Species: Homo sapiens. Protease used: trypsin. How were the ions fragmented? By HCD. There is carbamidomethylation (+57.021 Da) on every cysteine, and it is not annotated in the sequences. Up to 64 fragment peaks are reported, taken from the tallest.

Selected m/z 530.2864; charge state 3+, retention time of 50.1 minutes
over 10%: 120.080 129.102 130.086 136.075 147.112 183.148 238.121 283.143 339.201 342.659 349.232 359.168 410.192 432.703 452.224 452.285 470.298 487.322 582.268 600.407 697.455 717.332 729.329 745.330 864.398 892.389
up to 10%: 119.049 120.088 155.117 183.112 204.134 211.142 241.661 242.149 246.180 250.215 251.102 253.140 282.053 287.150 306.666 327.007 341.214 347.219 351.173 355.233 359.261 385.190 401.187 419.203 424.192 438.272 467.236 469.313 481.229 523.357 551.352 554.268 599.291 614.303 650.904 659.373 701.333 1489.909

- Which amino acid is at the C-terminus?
  Lysine (K).

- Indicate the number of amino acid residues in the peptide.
  12 residues in total.

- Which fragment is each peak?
  y1 at 147.112, y2 at 246.180, y3 at 359.261, y4 at 487.322, y5 at 600.407, y6 at 697.455, y6^2 at 349.232, b3 at 467.236, b4 at 582.268, b5 at 745.330, b6 at 892.389, y1-H2O at 129.102, y1-NH3 at 130.086, y4-H2O at 469.313, y4-NH3 at 470.298, a2 at 283.143, a4 at 554.268, a5 at 717.332, a6 at 864.398, internal-PI-CO at 183.148, internal-PI at 211.142, internal-IQ at 242.149, internal-PIQ at 339.201, internal-QLV at 341.214, internal-IQL at 355.233, internal-FRD at 419.203, internal-PIQL at 452.285, internal-PIQLV at 551.352, imm(F) at 120.080, imm(Y) at 136.075

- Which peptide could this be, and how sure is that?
  YFRDYFPIQLVK (very high)

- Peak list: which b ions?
  b3, b4, b5 and b6.

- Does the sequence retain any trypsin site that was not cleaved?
  1 in total, after R3.

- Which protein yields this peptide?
  Diacylglycerol O-acyltransferase 2 (DGAT2, Q96PD7), residues 135 to 146.

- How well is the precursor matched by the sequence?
  Against the calculated m/z of 530.2889, the error is -4.8 ppm.